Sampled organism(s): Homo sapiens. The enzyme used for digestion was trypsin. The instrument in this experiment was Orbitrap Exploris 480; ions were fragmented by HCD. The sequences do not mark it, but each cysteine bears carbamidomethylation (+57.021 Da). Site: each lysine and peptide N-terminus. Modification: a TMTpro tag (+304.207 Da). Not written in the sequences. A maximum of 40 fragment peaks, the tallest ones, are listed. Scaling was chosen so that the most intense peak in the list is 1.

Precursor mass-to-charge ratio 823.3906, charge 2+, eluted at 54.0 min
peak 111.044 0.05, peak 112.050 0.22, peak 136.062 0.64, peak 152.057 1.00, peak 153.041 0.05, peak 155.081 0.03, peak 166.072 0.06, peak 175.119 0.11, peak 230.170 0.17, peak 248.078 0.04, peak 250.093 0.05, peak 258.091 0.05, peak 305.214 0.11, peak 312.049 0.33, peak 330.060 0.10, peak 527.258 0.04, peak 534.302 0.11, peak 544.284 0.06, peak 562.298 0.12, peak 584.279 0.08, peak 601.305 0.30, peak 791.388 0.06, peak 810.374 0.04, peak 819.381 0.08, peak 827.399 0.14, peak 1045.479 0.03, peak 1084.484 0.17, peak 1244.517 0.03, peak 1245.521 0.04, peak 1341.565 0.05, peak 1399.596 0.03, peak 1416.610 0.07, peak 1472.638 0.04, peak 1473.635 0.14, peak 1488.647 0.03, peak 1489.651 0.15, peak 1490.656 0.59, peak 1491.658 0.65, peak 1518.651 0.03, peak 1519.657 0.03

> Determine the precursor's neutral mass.
The m/z less the proton mass (1.00728), all multiplied by 2, is 1644.767 Da.

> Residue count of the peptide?
12 amino acid residues.

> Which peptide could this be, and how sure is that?
PCPCPEGPGSQR
Probability correct: 99%

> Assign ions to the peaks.
175.119 → y1
305.214 → tag ion
527.258 → y5-NH3
534.302 → a2
544.284 → y5
562.298 → b2
584.279 → y6-NH3
601.305 → y6
791.388 → a4
810.374 → y8-NH3
819.381 → b4
827.399 → y8
1045.479 → b6
1084.484 → y10
1244.517 → y11
1245.521 → y11 13C

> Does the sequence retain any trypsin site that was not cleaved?
None present.

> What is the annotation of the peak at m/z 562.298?
It is b2 at m/z 562.298: the first 2 residues (PC), charge 1+.